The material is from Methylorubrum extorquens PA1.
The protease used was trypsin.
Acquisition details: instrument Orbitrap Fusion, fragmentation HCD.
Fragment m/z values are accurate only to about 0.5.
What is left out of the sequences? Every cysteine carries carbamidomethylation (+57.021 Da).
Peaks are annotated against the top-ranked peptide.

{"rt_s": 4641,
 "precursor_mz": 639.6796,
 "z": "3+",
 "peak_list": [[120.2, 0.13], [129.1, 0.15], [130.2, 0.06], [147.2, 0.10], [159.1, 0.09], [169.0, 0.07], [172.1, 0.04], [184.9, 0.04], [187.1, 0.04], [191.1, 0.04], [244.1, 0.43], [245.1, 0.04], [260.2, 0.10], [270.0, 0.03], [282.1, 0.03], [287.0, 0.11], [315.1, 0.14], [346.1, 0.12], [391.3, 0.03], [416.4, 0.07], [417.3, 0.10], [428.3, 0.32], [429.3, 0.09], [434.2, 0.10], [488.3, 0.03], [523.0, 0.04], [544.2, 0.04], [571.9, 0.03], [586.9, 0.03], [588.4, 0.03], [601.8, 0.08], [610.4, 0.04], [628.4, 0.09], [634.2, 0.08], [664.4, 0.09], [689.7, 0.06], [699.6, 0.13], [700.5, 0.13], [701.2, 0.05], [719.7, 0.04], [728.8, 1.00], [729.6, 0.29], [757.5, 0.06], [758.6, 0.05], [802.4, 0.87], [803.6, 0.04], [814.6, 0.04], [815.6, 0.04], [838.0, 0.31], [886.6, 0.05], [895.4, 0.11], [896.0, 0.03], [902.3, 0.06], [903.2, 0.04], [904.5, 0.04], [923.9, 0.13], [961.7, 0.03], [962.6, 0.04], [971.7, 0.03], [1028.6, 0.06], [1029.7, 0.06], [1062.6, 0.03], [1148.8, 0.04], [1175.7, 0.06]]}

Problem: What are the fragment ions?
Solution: F immonium = 120.2, b2 = 129.1, y1 = 147.2, b3 = 244.1, y2 = 260.2, b4 = 315.1, y4 = 428.3, y4 isotope = 429.3, a5 = 434.2, y6 = 628.4, y12++ = 664.4, y7 = 699.6, y14++ = 728.8, y15++ = 802.4, y8 = 814.6, y17++ = 895.4, y18++ = 923.9, y9 = 961.7

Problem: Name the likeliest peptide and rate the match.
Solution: AGDAFGARPLFDASLPALK, 0.99

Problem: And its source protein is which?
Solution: Protein-L-isoaspartate O-methyltransferase (KEC54_26855, A0AAX3WEX1), residues 188 to 206 (shared; other genes: 2).